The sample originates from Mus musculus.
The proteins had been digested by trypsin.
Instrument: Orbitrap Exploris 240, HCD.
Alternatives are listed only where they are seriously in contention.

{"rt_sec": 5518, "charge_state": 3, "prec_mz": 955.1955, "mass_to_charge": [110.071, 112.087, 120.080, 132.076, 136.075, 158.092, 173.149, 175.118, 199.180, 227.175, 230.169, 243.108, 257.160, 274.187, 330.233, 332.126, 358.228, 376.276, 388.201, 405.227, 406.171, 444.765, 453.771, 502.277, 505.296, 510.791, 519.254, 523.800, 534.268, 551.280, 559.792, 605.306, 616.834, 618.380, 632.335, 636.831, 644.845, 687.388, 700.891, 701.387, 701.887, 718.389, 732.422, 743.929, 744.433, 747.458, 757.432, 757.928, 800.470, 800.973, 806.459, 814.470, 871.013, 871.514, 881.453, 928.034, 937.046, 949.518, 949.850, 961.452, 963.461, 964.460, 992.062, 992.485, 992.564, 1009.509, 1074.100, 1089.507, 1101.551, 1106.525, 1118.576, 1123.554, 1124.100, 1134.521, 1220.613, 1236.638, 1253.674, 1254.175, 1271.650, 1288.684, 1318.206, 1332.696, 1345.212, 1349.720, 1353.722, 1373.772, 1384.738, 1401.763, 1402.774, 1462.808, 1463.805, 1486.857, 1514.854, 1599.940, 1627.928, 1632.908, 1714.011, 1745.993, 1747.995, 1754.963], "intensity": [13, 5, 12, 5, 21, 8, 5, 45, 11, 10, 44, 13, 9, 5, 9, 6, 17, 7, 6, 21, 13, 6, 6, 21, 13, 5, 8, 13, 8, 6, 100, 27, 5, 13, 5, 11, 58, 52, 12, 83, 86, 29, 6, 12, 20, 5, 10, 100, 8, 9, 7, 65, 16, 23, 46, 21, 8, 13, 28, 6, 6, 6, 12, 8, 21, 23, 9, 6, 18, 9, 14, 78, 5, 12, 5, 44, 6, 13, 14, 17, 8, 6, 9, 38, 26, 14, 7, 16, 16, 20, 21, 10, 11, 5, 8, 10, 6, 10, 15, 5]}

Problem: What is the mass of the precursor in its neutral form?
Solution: 2862.565 Da [(m/z − 1.00728) × 3].

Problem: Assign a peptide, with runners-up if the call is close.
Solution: [TMT6plex]-QFLNRDDIGIILINQYIAEMVR [0.99]

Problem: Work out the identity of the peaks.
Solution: 559.792 b7^2, 757.928 b11^2, 701.887 b10^2 13C, 701.387 b10^2, 1123.554 y9, 814.470 b12^2, 644.845 b9^2, 881.453 y7, 175.118 y1, 230.169 tag ion, 1236.638 y10, 1349.720 y11, 718.389 y6, 949.850 parent-17^3 13C, 605.306 y5, 1009.509 y8, 871.514 b13^2 13C, 1463.805 y12 13C, 992.564 b15^2 13C, 928.034 b14^2, 502.277 b6^2, 405.227 y3, 136.075 immonium Y, 1462.808 y12, 1101.551 b7-17, 358.228 b1, 1288.684 b9, 1402.774 b10 13C, 871.013 b13^2, 1401.763 b10, 1271.650 b9-17, 1118.576 b7, 1373.772 a10, 406.171 int(NQY), 243.108 int(NQ), 505.296 b2, 618.380 b3, 1254.175 y21^2 13C, 949.518 parent-17^3, 992.062 b15^2, 120.080 immonium F, 199.180 int(II-28), 1514.854 b11, 227.175 int(II), 1486.857 a11, 1745.993 y15, 1632.908 y14, 1106.525 y9-17, 330.233 a1, 257.160 y2-17, 1627.928 b12, 519.254 int(INQY), 158.092 y1-17, 992.485 y8-17, 534.268 y4, 1384.738 b10-17, 444.765 b5^2, 388.201 y3-17, 1332.696 y11-17, 1253.674 y21^2, 332.126 int(AEM), 551.280 b7-17^2, 732.422 b4, 274.187 y2, 112.087 immonium R-17, 1599.940 a12

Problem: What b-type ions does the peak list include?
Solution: b1, b2, b3, b4, b5, b6, b7, b9, b10, b11, b12, b13, b14 and b15.